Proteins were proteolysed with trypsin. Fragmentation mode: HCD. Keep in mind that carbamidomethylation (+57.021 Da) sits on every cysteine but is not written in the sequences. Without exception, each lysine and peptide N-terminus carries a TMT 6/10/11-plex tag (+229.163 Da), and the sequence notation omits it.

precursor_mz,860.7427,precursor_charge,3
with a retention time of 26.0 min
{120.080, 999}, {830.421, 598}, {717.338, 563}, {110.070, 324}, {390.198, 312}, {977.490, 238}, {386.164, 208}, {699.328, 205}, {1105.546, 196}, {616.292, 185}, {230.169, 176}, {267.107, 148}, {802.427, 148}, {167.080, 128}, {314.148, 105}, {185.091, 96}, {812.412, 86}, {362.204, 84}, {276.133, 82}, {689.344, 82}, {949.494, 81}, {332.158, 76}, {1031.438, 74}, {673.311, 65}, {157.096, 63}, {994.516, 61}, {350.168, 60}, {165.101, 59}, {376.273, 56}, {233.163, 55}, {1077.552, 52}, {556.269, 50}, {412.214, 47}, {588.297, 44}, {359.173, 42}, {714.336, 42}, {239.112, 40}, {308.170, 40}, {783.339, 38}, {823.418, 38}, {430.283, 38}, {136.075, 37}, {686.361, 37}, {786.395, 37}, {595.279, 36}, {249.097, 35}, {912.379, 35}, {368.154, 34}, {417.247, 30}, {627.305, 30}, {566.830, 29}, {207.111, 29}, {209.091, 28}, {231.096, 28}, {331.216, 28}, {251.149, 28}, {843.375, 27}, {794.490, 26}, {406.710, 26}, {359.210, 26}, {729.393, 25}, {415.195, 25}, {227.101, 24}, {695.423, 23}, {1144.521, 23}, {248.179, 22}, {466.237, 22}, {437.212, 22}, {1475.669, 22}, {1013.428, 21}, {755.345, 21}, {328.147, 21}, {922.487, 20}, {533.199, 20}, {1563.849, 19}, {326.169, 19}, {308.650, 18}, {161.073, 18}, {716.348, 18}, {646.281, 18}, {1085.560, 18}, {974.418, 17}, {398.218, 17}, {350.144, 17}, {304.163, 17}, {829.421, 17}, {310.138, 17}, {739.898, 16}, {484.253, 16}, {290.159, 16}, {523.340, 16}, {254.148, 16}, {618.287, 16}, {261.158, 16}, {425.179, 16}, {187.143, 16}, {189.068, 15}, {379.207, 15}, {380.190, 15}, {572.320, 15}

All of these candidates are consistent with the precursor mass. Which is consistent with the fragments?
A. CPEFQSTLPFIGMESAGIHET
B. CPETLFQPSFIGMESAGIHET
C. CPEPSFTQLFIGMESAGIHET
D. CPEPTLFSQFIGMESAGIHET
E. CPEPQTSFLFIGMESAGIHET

(B)

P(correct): 99%
Interpreted peaks:
110.070: imm H
120.080: imm F
157.096: PS-CO internal
161.073: GM-CO internal
167.080: PS-H2O internal
185.091: PS internal
189.068: GM internal
209.091: PE-H2O internal
227.101: PE internal
230.169: tag ion
231.096: y2-H2O
233.163: LF-CO internal
239.112: HE-CO internal
249.097: HE-H2O internal
251.149: IH internal
261.158: LF internal
267.107: HE internal
276.133: FQ internal
308.170: GIH internal
310.138: PET-H2O internal
314.148: PSF-H2O internal
328.147: PET internal
332.158: PSF internal
362.204: a1
368.154: y3-H2O
379.207: AGIH internal
380.190: IHE internal
386.164: y3
390.198: b1
437.212: GIHE internal
556.269: y5
588.297: a3
616.292: b3
627.305: y6
689.344: a4
699.328: b4-H2O
714.336: y7
717.338: b4
802.427: a5
812.412: b5-H2O
830.421: b5
843.375: y8
949.494: a6
974.418: y9
977.490: b6
1013.428: y10-H2O
1031.438: y10
1077.552: a7
1105.546: b7
1144.521: y11
1475.669: y14